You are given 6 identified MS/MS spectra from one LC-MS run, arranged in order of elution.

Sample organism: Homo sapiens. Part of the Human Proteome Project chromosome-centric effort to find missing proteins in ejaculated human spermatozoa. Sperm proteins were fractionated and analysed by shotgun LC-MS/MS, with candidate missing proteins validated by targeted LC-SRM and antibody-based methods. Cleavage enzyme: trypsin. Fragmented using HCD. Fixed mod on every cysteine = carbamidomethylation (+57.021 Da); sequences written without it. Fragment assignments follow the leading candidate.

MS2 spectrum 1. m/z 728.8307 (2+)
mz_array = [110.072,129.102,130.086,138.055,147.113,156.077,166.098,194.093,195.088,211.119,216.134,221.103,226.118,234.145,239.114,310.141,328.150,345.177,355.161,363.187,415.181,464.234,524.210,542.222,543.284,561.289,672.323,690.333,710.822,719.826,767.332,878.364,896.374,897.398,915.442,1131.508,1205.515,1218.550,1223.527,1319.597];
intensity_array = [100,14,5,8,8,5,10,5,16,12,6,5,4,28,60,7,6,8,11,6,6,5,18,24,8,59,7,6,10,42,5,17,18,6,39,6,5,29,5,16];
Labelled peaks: 147.113 [y1 +K]; 234.145 [y2 +S]; 363.187 [y3 +E]; 464.234 [y4 +T]; 561.289 [y5 +P]; 690.333 [y6 +E]; 915.442 [y8 +PQ]; 1131.508 [y10 +SE]; 1218.550 [y11 +S]; 1319.597 [y12 +T]; 239.114 [b2 +HT]; 542.222 [b5 +SSE]; 767.332 [b7 +PQ]; 896.374 [b8 +E]; 1223.527 [b11 +PTE]; 129.102 [y1-H2O]; 130.086 [y1-NH3]; 216.134 [y2-H2O]; 345.177 [y3-H2O]; 672.323 [y6-H2O]; 221.103 [b2-H2O]; 524.210 [b5-H2O]; 878.364 [b8-H2O]; 1205.515 [b11-H2O]; 211.119 [a2]; 719.826 [precursor-H2O++]; 226.118 [internal-PQ]; 310.141 [internal-EPT-H2O]; 328.150 [internal-EPT]; 355.161 [internal-EPQ]; 415.181 [internal-PTES]; 110.072 [Imm-H]
Proposed peptide: HTSSEPQEPTESK
Estimated probability: 99%

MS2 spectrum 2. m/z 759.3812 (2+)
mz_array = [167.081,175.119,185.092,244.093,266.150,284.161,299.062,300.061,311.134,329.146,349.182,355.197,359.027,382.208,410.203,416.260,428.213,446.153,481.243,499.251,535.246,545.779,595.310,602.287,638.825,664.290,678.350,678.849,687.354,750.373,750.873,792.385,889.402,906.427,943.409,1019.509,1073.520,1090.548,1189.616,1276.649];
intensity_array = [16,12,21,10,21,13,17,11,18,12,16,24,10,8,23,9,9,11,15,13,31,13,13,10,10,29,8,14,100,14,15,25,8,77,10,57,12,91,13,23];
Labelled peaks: 175.119 [y1 +R]; 349.182 [y3 +SS]; 535.246 [y5 +GE]; 664.290 [y6 +E]; 792.385 [y7 +K]; 906.427 [y8 +N]; 1019.509 [y9 +I]; 1090.548 [y10 +A]; 545.779 [y10++]; 1189.616 [y11 +V]; 595.310 [y11++]; 1276.649 [y12 +S]; 638.825 [y12++]; 687.354 [y13++ +P]; 329.146 [b4]; 428.213 [b5 +V]; 499.251 [b6 +A]; 889.402 [y8-NH3]; 1073.520 [y10-NH3]; 678.350 [y13-H2O++]; 311.134 [b4-H2O]; 410.203 [b5-H2O]; 481.243 [b6-H2O]; 750.373 [precursor-H2O++]; 750.873 [precursor-NH3++]; 167.081 [internal-SP-H2O]; 185.092 [internal-SP]; 266.150 [internal-PSV-H2O]; 284.161 [internal-PSV]; 355.197 [internal-PSVA]
Proposed peptide: GSPSVAINKEGESSR
Estimated probability: 99%

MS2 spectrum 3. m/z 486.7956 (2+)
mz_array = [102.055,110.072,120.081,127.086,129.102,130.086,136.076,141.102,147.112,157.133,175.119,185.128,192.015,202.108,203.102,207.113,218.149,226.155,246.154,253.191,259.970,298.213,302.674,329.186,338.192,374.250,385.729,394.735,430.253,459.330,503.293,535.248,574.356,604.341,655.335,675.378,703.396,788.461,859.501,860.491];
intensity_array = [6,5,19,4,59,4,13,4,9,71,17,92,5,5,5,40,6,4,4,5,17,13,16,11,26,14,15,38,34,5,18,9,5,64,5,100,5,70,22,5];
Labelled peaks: 175.119 [y1 +R]; 246.154 [y2 +A]; 374.250 [y3 +K]; 503.293 [y4 +E]; 604.341 [y5 +T]; 302.674 [y5++]; 675.378 [y6 +A]; 338.192 [y6++]; 788.461 [y7 +L]; 394.735 [y7++]; 859.501 [y8 +A]; 430.253 [y8++]; 185.128 [b2 +LA]; 298.213 [b3 +L]; 329.186 [y6-H2O++]; 385.729 [y7-H2O++]; 157.133 [a2]; 102.055 [Imm-E]
Proposed peptide: LALATEKAR
Estimated probability: 99%

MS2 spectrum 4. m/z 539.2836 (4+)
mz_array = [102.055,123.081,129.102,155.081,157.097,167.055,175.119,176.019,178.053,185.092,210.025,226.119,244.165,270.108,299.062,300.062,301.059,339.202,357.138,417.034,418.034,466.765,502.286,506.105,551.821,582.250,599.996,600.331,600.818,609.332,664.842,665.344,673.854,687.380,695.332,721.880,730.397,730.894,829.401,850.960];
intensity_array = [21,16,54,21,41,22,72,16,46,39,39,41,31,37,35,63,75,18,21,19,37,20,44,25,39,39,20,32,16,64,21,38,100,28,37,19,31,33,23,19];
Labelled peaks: 175.119 [y1 +R]; 466.765 [y7++]; 502.286 [y8++ +A]; 551.821 [y9++ +V]; 609.332 [y10++ +D]; 673.854 [y11++ +E]; 730.397 [y12++ +L]; 850.960 [y15++ +GAL]; 599.996 [y16+++ +P]; 185.092 [b2 +SP]; 357.138 [b4 +GD]; 582.250 [b7 +PGA]; 695.332 [b8 +L]; 600.331 [y10-H2O++]; 600.818 [y10-NH3++]; 664.842 [y11-H2O++]; 665.344 [y11-NH3++]; 721.880 [y12-NH3++]; 157.097 [a2]; 155.081 [internal-PG]; 226.119 [internal-PGA]; 270.108 [internal-PGD]; 339.202 [internal-PGAL]; 102.055 [Imm-E]; 730.894 [y12++ isotope]
Proposed peptide: SPGDPGALLEDVAHNPRPRR
Estimated probability: 99%

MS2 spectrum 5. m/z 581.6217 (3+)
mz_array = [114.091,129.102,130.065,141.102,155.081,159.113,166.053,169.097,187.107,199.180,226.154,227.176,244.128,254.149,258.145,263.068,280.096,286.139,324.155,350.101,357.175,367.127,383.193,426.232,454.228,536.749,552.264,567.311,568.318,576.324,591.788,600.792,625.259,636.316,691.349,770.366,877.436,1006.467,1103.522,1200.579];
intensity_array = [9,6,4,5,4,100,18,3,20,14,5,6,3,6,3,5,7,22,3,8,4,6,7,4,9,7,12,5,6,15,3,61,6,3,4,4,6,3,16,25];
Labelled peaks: 576.324 [y4]; 691.349 [y5 +D]; 877.436 [y6 +W]; 1006.467 [y7 +E]; 1103.522 [y8 +P]; 552.264 [y8++]; 1200.579 [y9 +P]; 600.792 [y9++]; 636.316 [y10++ +A]; 187.107 [b2 +SV]; 244.128 [b3 +G]; 129.102 [y1-H2O]; 591.788 [y9-H2O++]; 770.366 [y13-NH3++]; 169.097 [b2-H2O]; 454.228 [b5-H2O]; 159.113 [a2]; 286.139 [internal-GDL]; 324.155 [internal-PPE]; 357.175 [internal-GDLA]; 625.259 [internal-PPEWD]
Proposed peptide: SVGDLAPPEWDWRSK
Estimated probability: 99%

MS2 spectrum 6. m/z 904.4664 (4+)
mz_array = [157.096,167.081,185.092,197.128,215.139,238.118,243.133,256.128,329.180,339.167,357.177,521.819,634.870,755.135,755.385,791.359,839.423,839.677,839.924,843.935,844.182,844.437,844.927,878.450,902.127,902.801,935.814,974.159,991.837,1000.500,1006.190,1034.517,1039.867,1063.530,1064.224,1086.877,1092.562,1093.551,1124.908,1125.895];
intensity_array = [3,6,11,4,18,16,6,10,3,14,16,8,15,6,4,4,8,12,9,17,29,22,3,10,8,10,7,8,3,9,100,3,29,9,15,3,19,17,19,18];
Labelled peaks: 521.819 [y9++]; 634.870 [y11++ +PE]; 878.450 [y24+++]; 902.127 [y25+++ +A]; 935.814 [y26+++ +T]; 1006.190 [y28+++ +PN]; 1039.867 [y29+++ +T]; 1063.530 [y30+++ +A]; 1092.562 [y31+++ +S]; 1124.908 [y32+++ +P]; 843.935 [y32++++]; 243.133 [b2 +EL]; 215.139 [a2]; 157.096 [internal-PS-CO]; 167.081 [internal-PS-H2O]; 185.092 [internal-PS]; 238.118 [internal-PSA-H2O]; 256.128 [internal-PSA]; 357.177 [internal-PSAT]; 844.182 [y32++++ isotope]; 844.437 [y32++++ 2nd isotope]
Proposed peptide: ELPSATPNTAGSSSTRFIANSQEPEIRLTSSLPR
Estimated probability: 90%